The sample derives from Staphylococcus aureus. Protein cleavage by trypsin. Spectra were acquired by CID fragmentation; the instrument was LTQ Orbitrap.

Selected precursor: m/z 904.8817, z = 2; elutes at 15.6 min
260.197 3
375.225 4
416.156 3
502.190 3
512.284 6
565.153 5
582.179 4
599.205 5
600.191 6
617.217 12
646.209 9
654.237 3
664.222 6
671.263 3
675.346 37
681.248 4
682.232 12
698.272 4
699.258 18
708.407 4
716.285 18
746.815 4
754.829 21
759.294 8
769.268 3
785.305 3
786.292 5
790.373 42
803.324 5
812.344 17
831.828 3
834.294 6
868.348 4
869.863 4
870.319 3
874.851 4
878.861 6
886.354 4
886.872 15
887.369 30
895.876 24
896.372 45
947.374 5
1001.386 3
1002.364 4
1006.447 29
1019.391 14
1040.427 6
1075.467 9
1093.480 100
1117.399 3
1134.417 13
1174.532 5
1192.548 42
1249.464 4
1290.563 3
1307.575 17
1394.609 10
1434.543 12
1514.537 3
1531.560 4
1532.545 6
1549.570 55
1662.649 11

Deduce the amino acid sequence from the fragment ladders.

In neutral form, the 2+ precursor at m/z 904.8817 has a mass of 1807.749 Da.

y-ion ladder, read starting at the C-terminus, from H2O plus a proton (19.018):
y2 260.197: +241.179 = a gap, perhaps K + L/I
y3 375.225: +115.028 = D
y4 512.284: +137.059 = H
y5 675.346: +163.062 = Y
y6 790.373: +115.027 = D
y8 1006.447: +216.074 = a gap, perhaps D + T, or E + S
y9 1093.480: +87.033 = S
y10 1192.548: +99.068 = V
y11 1307.575: +115.027 = D
y12 1394.609: +87.034 = S
From the last y ion up to MH+: 414.15 = a gap, not read here

b series, N-terminal end first, starting from the mass of a proton (1.007):
b ion 502.190: +501.183 = a gap, not read here
b ion 617.217: +115.027 = D
b ion 716.285: +99.068 = V
b ion 803.324: +87.039 = S
b ion 1019.391: +216.067 = a gap, perhaps D + T, or E + S
b ion 1134.417: +115.026 = D
b ion 1434.543: +300.126 = a gap, perhaps H + Y, or N + W
b ion 1549.570: +115.027 = D
b ion 1662.649: +113.079 = L/I
From the last b ion to the whole peptide (MH+ - H2O): 128.10 = K

Putting the steps together: [414.15 Da]SDVS[216.067 Da]DYHDLK. This is not a full sequence. L stands for leucine or isoleucine, which have the same mass.

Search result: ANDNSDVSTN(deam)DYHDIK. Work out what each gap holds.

Gap 414.15 -> ANDN (414.150)
Gap 216.067 -> TN(deam) (216.075)
The whole peptide comes to 1807.750 Da, against 1807.749 measured.

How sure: 0.99
Assignments: 260.197 is y2 | 375.225 is y3 | 512.284 is y4 | 675.346 is y5 | 790.373 is y6 | 1006.447 is y8 | 1093.480 is y9 | 1192.548 is y10 | 1307.575 is y11 | 1394.609 is y12 | 754.829 is y13++ | 812.344 is y14++ | 502.190 is b5 | 617.217 is b6 | 716.285 is b7 | 803.324 is b8 | 1019.391 is b10 | 1134.417 is b11 | 1434.543 is b13 | 1549.570 is b14 | 1662.649 is b15 | 831.828 is b15++ | 1075.467 is y9-H2O | 1174.532 is y10-H2O | 599.205 is b6-H2O | 600.191 is b6-NH3 | 698.272 is b7-H2O | 699.258 is b7-NH3 | 785.305 is b8-H2O | 786.292 is b8-NH3 | 886.354 is b9-H2O | 1001.386 is b10-H2O | 1002.364 is b10-NH3 | 1117.399 is b11-NH3 | 1531.560 is b14-H2O | 1532.545 is b14-NH3 | 895.876 is precursor-H2O++ | 896.372 is precursor-NH3++ | 416.156 is internal DYH